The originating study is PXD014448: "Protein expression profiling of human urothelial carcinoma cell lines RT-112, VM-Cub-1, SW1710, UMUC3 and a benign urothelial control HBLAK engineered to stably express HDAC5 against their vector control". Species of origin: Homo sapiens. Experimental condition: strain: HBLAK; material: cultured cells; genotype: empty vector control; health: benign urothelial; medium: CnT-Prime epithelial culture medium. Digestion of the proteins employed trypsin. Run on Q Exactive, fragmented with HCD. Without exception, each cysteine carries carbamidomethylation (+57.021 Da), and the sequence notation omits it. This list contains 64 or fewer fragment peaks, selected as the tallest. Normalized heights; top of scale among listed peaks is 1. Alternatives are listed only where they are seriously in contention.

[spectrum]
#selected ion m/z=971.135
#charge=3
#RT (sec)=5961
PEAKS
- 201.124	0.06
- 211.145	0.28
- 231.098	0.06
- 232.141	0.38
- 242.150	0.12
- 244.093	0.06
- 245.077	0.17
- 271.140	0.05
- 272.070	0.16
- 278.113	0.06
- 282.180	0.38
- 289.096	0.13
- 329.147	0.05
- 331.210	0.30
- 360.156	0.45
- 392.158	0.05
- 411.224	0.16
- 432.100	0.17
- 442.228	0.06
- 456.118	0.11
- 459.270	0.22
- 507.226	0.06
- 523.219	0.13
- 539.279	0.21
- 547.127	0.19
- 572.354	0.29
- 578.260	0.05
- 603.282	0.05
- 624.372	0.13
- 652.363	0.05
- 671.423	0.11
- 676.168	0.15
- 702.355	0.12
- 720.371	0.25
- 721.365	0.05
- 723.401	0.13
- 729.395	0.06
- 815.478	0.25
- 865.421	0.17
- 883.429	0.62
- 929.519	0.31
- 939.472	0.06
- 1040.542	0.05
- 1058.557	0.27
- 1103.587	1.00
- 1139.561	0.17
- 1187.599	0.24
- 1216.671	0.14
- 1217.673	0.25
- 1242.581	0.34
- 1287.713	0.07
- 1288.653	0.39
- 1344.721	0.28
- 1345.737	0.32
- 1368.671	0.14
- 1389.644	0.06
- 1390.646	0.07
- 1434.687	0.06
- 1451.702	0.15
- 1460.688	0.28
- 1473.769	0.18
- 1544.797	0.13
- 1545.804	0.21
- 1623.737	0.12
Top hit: HVGPETVYPFDFAYTEENGSVLQVGR
How sure: 99%
Molecular formula: C132H191N33O42 | Species: Homo sapiens
Fragment annotation: [(883.429, "b8"), (360.156, "int(PFD)"), (1288.653, "y12"), (232.141, "y2"), (1242.581, "b11"), (929.519, "y9"), (331.210, "y3"), (572.354, "y5"), (1460.688, "b13"), (1058.557, "y10"), (720.371, "b7"), (815.478, "y8"), (1187.599, "y11"), (459.270, "y4"), (865.421, "b8-H2O"), (1451.702, "y13"), (523.219, "int(YPFD)"), (242.150, "int(LQ)"), (702.355, "b7-H2O"), (1623.737, "b14"), (671.423, "y6"), (1390.646, "b12 isotope"), (244.093, "int(EN)"), (1389.644, "b12"), (201.124, "int(TV)"), (442.228, "b8++"), (231.098, "int(ET)"), (507.226, "int(PFDF)"), (1434.687, "y13-NH3"), (578.260, "int(PFDFA)"), (1040.542, "y10-H2O"), (603.282, "b6-H2O")]
Probable co-eluting peptide: IAPLAEGALPYNLAELQR, charge 2, m/z 970.04; its peaks: b3 282.180, b7 652.363, b8 723.401, y9 1103.587, y10 1216.671, y11 1287.713, y13 1473.769